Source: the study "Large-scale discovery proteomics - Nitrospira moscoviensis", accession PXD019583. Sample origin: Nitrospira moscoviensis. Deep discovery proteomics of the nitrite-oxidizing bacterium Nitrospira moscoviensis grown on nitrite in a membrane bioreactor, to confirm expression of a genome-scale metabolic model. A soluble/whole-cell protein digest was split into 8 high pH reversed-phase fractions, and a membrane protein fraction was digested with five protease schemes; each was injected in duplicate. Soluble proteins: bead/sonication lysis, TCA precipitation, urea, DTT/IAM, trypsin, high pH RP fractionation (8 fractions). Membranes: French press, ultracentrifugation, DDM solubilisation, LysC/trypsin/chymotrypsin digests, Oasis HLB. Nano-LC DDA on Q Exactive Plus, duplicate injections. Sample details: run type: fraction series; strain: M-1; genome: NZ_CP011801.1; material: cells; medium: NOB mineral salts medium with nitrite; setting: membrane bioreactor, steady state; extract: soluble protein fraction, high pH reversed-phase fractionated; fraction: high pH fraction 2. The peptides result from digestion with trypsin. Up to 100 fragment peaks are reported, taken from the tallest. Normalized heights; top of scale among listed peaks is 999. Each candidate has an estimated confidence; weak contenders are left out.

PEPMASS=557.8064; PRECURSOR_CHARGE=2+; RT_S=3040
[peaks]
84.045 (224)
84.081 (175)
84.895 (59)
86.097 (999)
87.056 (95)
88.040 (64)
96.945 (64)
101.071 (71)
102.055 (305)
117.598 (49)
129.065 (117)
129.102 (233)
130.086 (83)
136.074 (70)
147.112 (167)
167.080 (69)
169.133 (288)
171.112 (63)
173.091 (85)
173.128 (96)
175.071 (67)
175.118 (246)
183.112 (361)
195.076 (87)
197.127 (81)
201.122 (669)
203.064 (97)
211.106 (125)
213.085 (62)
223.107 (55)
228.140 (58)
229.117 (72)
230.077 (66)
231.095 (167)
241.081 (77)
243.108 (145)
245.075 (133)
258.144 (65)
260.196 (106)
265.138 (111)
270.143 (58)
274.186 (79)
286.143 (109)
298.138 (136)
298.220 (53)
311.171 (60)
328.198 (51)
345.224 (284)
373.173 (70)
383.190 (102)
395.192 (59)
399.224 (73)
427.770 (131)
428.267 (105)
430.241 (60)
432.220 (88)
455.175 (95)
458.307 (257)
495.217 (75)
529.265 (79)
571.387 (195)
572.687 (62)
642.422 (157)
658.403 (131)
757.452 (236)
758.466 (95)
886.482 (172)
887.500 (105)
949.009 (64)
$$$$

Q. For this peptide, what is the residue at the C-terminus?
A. Arginine, i.e. R.

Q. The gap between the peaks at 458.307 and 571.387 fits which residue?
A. The step is 113.080; leucine or isoleucine (L/I) has residue mass 113.084 and matches it.

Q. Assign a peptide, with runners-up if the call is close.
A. EVEDALIAVR
Certainty: very high, 99%
Runners-up: none in contention

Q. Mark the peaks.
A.
| m/z | ion |
|---|---|
| 86.097 | Imm-L/I |
| 201.122 | a2 |
| 102.055 | a1 |
| 345.224 | y3 |
| 458.307 | y4 |
| 175.118 | y1 |
| 757.452 | y7 |
| 84.045 | Imm-E-H2O |
| 571.387 | y5 |
| 642.422 | y6 |
| 245.075 | ED internal |
| 211.106 | b2-H2O |
| 455.175 | b4-H2O |
| 274.186 | y2 |
| 229.117 | b2 |
| 88.040 | Imm-D |
| 171.112 | AV internal |
| 328.198 | y3-NH3 |

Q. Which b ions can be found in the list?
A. b2.

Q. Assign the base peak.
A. Assignment for m/z 86.097: Imm-L/I, i.e. the immonium ion of leucine or isoleucine.

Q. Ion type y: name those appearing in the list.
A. y1, y2, y3, y4, y5, y6 and y7.